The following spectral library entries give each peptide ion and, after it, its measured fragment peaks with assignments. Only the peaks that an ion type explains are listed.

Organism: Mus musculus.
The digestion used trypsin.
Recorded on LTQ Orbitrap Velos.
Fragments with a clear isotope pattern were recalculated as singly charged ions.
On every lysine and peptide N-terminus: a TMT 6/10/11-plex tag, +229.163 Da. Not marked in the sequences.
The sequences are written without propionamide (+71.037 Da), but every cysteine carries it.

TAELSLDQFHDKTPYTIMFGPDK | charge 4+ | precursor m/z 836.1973
(110.071 205) <imm(H)>; (120.081 322) <imm(F)>; (230.169 281) <intact tag>; (376.275 805) <y1>;
(462.242 458) <y6²⁺>; (491.303 333) <y2>; (531.307 172) <b3>; (588.355 5630) <y3>;
(644.372 285) <b4>; (645.376 7280) <y4>; (686.372 380) <b10²⁺>; (735.721 646) <b15³⁺>;
(792.443 5229) <y5>; (795.099 313) <y16³⁺>; (923.485 2085) <y6>; (959.519 437) <b7>;
(1036.553 305) <y7>; (1087.577 204) <b8>; (1137.630 215) <y8>; (1234.636 251) <b9>;
(1349.693 240) <y19²⁺>; (1350.200 434) <y19²⁺ 13C>; (1397.741 278) <y10>; (1486.728 285) <b11>;
(1945.045 849) <b13>; (1971.065 467) <y13>; (2108.114 512) <y14>; (2205.172 261) <b15>;
(2288.196 581) <b16-H2O>; (2306.204 2267) <b16>; (2391.297 465) <a17>; (2401.278 1382) <b17-H2O>;
(2419.286 4299) <b17>; (2550.326 7036) <b18>; (2697.395 3118) <b19>; (2754.416 4102) <b20>;
(3341.763 10000) <parent>
Probability correct: 99%

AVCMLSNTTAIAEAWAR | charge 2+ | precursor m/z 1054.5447
(159.093 1136) <imm(W)>; (175.121 2145) <y1>; (230.173 3667) <intact tag>; (246.157 660) <y2>;
(273.215 2021) <a1>; (301.211 5767) <b1>; (372.286 1295) <a2>; (400.280 3640) <b2>;
(503.280 1256) <y4>; (546.340 938) <a3>; (574.327 2084) <b3>; (602.322 986) <y11²⁺>;
(705.368 2070) <b4>; (818.449 1835) <b5>; (905.475 811) <b6>; (1019.535 759) <b7>;
(1203.618 710) <y11>; (1290.662 2222) <y12>; (1292.670 1165) <b10>; (1403.748 1094) <y13>;
(1404.741 1472) <y13 13C>; (1708.795 1300) <y15>; (2108.107 10000) <parent>
Probability correct: 99%

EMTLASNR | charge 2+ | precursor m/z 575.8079
(112.087 2531) <imm(R-NH3)>; (158.093 2998) <y1-NH3>; (175.119 8909) <y1>; (202.082 764) <int(SN)>;
(230.170 10000) <intact tag>; (272.135 2748) <y2-NH3>; (331.218 3672) <a1>; (359.167 2127) <y3-NH3>;
(359.213 5257) <b1>; (417.219 628) <int(MTLA)>; (430.204 843) <y4-NH3>; (447.235 1307) <y4>;
(462.255 627) <a2>; (490.252 3365) <b2>; (560.318 1572) <y5>; (573.288 1384) <b3-H2O>;
(591.302 8578) <b3>; (661.362 1687) <y6>; (676.389 1596) <a4>; (704.387 7779) <b4>;
(775.427 4654) <b5>; (792.408 5511) <y7>; (862.462 1093) <b6>
Probability correct: 99%